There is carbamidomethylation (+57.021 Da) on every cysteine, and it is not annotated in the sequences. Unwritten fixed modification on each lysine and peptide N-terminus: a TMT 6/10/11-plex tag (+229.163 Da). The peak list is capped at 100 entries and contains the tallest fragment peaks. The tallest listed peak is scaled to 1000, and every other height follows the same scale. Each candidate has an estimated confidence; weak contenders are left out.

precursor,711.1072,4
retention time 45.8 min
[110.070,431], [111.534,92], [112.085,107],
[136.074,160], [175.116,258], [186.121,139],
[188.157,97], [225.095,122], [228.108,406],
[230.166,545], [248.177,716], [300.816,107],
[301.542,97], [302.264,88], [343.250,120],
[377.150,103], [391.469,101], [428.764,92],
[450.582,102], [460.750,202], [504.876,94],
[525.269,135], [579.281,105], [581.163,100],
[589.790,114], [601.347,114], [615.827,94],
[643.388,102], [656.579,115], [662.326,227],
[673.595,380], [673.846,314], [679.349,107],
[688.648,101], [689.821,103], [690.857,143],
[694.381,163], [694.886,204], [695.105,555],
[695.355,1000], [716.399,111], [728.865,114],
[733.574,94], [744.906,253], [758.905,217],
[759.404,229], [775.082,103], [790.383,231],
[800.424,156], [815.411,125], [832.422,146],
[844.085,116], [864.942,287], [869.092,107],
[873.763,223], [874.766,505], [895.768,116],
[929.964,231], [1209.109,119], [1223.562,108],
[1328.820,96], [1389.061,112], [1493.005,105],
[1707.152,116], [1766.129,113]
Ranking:
* LQATEEKEEM(ox)EELQAYNRR: 90%
Modifications: oxidation on M10; Molecular formula: C114[13C]8H199N31[15N]2O42S; Error: -13.5 ppm; Intensity explained: 39%; Protein: Adenylate cyclase type 5 (Adcy5, P84309); Protein's organism: Mus musculus; Precursor neutral mass: 2840.400 Da
Peak assignments:
- Imm-R-NH3, 112.085
- Imm-Y, 136.074
- y1, 175.116
- intact tag, 230.166
- b1, 343.250
- y7^2, 460.750
- y8^2, 525.269
- y9^2, 589.790
- b4, 643.388
- y5-NH3, 662.326
- y5, 679.349
- b8^2, 694.381
- b8^2 isotope, 694.886
- precursor-CH4SO^4, 695.105
- precursor-CH4SO^4 isotope, 695.355
- b9^2, 758.905
- b9^2 isotope, 759.404
- y6-NH3, 790.383
- b10^2, 832.422

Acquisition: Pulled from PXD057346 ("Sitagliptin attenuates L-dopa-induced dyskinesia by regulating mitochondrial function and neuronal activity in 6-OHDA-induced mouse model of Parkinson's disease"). Sample species: Mus musculus. Sample details: run type: fraction series; material: striatum; mixed conditions: vehicle + L-dopa and sitagliptin + L-dopa; fraction: fraction 07. The digesting enzyme was trypsin. Instrument: Orbitrap Exploris 240 (fragmentation by HCD).